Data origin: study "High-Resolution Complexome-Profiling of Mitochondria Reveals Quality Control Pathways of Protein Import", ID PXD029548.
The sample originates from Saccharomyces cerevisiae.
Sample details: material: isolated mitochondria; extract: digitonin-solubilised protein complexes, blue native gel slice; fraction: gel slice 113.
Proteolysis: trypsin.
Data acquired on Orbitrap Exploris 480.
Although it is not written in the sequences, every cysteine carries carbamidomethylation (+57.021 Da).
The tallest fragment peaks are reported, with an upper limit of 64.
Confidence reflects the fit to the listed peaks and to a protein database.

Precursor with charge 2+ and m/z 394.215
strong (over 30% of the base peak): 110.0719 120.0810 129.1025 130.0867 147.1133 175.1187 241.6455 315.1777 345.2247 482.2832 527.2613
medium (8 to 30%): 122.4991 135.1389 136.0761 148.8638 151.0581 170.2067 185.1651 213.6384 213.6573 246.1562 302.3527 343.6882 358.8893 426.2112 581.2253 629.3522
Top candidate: TGFHVAR
Probability correct: 99%
Alternative assignments: -
PTMs: none
Chemical formula: C35H54N12O9
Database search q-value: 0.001
Precursor neutral mass: 786.415 Da
Assigned peaks: 110.0719 imm. H, 120.0810 imm. F, 175.1187 y1, 241.6455 y4^2, 246.1562 y2, 315.1777 y5^2, 343.6882 y6^2, 345.2247 y3, 482.2832 y4, 629.3522 y5